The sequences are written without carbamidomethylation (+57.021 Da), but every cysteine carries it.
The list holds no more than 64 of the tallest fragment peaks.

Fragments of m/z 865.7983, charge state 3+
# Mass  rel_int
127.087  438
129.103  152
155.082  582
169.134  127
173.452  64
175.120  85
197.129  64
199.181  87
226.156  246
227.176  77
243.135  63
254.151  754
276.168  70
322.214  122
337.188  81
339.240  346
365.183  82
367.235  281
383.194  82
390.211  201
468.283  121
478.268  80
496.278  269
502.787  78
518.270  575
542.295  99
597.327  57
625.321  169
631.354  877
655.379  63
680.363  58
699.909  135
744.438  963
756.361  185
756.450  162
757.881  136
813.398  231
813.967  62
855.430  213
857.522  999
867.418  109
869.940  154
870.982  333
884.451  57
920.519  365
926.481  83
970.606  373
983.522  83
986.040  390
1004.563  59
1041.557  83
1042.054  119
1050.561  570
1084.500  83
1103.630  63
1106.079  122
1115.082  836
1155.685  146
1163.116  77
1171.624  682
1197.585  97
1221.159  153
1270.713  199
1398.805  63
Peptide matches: {"GPVLEEMVNDLKDGQILLIQNTR": "almost certain, 99%"}
Mass error: -0.3 ppm
Explained intensity: 91%
Residues the ladder does not order: G1-P2, G14-Q15
Peak labels: 127.087 is a2, 155.082 is b2, 169.134 is internal-PV-CO, 175.120 is y1, 197.129 is internal-PV, 199.181 is internal-IL-CO, 226.156 is a3, 227.176 is internal-IL, 243.135 is internal-LE, 254.151 is b3, 276.168 is y2, 339.240 is a4, 367.235 is b4, 390.211 is y3, 468.283 is a5, 478.268 is b5-H2O, 496.278 is b5, 518.270 is y4, 597.327 is a6, 625.321 is b6, 631.354 is y5, 699.909 is y12 2+, 744.438 is y6, 756.361 is b7, 756.450 is y13 2+, 813.398 is b15 2+, 813.967 is y14 2+, 855.430 is b8, 857.522 is y7, 869.940 is b16 2+, 870.982 is y15 2+, 920.519 is y16 2+, 926.481 is b17 2+, 970.606 is y8, 986.040 is y17 2+, 1041.557 is y18-H2O 2+, 1042.054 is y18-NH3 2+, 1050.561 is y18 2+, 1084.500 is b10, 1106.079 is y19-H2O 2+, 1115.082 is y19 2+, 1155.685 is y10, 1163.116 is y20-NH3 2+, 1171.624 is y20 2+, 1197.585 is b11, 1221.159 is y21 2+, 1270.713 is y11, 1398.805 is y12

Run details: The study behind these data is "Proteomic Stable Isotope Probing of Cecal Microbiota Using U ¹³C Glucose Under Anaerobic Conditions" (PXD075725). Conditions of this sample: organism: mouse cecal microbiota; treatment: 100% U-13C glucose labelling; medium: deoxygenated M9 medium with 0.3 g/L sodium thioglycolate; setting: anaerobic incubation. Proteins were digested with trypsin. How were the spectra acquired? On Orbitrap Fusion Lumos, using HCD.